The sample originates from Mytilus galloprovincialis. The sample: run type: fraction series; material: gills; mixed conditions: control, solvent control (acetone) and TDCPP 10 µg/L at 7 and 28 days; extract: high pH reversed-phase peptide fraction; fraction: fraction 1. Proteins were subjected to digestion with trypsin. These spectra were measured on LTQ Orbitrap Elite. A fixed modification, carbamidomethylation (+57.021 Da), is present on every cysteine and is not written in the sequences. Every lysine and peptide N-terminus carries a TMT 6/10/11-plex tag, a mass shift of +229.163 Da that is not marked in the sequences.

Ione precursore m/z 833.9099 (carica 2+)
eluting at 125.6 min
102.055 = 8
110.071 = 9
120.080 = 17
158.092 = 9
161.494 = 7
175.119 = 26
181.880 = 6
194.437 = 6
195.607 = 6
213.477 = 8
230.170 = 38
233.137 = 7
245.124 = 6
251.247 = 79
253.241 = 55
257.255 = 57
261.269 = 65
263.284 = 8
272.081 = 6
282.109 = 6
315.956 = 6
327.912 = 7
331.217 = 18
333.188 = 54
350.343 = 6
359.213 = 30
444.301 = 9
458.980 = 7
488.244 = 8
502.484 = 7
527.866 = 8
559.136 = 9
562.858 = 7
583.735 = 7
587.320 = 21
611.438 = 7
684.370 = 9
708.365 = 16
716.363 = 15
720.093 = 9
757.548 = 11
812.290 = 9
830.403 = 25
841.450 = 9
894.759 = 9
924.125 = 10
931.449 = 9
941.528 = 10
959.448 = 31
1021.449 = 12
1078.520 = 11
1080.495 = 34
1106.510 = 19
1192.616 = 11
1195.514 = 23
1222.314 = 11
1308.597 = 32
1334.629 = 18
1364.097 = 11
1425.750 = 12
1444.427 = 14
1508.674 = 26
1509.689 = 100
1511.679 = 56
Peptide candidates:
1. EIDENEFIDASR (confidence 0.99)
Mods: only the fixed ones
Formula: C68[13C]4H112N17[15N]O27
Calculated mass: 1665.8049 Da
Mass error: +0.2 ppm
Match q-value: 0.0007
Labelled peaks: {"102.06": "immonium E", "120.08": "immonium F", "158.09": "y1-NH3", "175.12": "y1", "230.17": "cleaved tag", "245.12": "y2-NH3", "331.22": "a1", "333.19": "y3", "359.21": "b1", "444.30": "a2", "587.32": "b3", "708.37": "y6", "716.36": "b4", "830.40": "b5", "931.45": "a6", "959.45": "b6", "1078.52": "a7", "1080.50": "y9", "1106.51": "b7", "1195.51": "y10", "1308.60": "y11", "1334.63": "b9"}